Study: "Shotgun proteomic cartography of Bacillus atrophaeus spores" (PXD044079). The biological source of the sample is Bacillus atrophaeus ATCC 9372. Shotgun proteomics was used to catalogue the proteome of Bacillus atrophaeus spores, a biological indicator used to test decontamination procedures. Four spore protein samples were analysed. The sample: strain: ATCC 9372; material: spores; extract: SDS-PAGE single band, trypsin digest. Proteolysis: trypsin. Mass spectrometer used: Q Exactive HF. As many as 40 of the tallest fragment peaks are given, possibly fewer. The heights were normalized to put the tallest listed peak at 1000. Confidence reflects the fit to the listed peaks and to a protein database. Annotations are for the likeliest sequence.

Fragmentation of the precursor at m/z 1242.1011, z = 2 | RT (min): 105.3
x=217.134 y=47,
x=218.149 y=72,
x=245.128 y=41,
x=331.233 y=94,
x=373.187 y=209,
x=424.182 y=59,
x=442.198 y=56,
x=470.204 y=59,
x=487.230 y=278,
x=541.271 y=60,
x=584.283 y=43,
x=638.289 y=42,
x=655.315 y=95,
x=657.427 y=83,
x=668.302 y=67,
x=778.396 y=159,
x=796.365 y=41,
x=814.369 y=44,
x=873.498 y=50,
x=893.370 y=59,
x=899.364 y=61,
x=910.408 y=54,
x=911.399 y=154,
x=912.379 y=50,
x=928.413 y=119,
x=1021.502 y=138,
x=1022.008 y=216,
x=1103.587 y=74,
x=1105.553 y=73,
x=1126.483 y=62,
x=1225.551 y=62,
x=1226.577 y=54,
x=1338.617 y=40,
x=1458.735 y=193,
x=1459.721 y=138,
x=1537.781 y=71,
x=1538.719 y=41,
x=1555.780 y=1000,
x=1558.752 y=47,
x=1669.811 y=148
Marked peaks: 218.149 = y2 +AK, 331.233 = y3 +L, 657.427 = y6 +LNV, 873.498 = y8 +TD, 1103.587 = y10 +TE, 1458.735 = y13 +PEE, 1555.780 = y14 +P, 778.396 = y14^2, 1669.811 = y15 +N, 1021.502 = y18^2 +PFQ, 1105.553 = y20^2 +PA, 442.198 = b5, 814.369 = b8 +PFQ, 928.413 = b9 +N, 1537.781 = y14-H2O, 424.182 = b5-H2O, 668.302 = b7-H2O, 796.365 = b8-H2O, 910.408 = b9-H2O, 911.399 = b9-NH3, 217.134 = internal PF-CO, 245.128 = internal PF, 373.187 = internal PFQ, 487.230 = internal PFQN, 584.283 = internal PFQNP, 655.315 = internal PAPFQN, 1022.008 = y18^2+i
Possible identities:
* EGSPAPFQNPPEETETDLNVLAK: highly likely, 90%
Chemical formula: C108H167N27O40
Monoisotopic mass: 2482.1864 Da
Precursor error: +0.5 ppm
Explained intensity: 83%
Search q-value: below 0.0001
Protein match: DinB family protein (BATR1942_03850, A0ABN3Z924)
Residues the ladder does not order: E1-S3, P4-A5, P6-Q8, P11-E13, T14-E15, T16-D17, L18-V20, A22-K23